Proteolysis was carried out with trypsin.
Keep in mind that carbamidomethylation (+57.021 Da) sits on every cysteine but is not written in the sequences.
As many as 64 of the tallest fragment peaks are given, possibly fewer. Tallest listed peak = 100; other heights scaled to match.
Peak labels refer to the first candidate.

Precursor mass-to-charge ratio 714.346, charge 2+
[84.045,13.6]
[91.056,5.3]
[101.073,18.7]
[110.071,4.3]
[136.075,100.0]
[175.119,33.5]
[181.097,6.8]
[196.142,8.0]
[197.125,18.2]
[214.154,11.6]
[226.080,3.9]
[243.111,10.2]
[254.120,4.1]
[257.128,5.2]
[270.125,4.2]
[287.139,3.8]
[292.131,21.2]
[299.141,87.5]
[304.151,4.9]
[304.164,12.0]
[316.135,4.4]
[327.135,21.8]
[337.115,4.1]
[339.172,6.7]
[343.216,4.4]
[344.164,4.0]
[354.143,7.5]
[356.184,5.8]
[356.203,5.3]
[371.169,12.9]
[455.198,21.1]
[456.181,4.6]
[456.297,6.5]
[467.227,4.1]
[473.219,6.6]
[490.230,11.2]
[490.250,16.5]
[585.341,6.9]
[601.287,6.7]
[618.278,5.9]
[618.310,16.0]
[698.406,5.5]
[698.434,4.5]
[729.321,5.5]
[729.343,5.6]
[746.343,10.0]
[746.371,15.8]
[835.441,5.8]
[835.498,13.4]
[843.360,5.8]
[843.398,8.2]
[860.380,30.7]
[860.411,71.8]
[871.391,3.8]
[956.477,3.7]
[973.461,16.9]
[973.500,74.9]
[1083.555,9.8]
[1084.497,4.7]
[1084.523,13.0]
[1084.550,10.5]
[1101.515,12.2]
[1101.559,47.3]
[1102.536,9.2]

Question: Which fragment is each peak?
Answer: 175.12: y1 +R; 304.16: y2 +E; 490.25: y3 +W; 618.31: y4 +Q; 746.37: y5 +Q; 860.41: y6 +N; 973.50: y7 +I; 1101.56: y8 +Q; 327.14: b2 +YY; 455.20: b3 +Q; 287.14: y2-NH3; 473.22: y3-NH3; 601.29: y4-NH3; 729.34: y5-NH3; 843.40: y6-NH3; 956.48: y7-NH3; 1083.56: y8-H2O; 1084.52: y8-NH3; 299.14: a2; 243.11: internal NQ; 257.13: internal QQ; 292.13: internal YQ; 316.14: internal WE; 356.20: internal QIN; 371.17: internal NQQ; 84.05: immonium E-H2O; 101.07: immonium Q; 136.08: immonium Y; 1084.55: y8-H2O 13C

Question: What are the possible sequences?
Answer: YYQINQQWER 99%

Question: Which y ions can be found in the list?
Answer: y1, y2, y3, y4, y5, y6, y7 and y8.

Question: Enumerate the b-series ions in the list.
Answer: b2 and b3.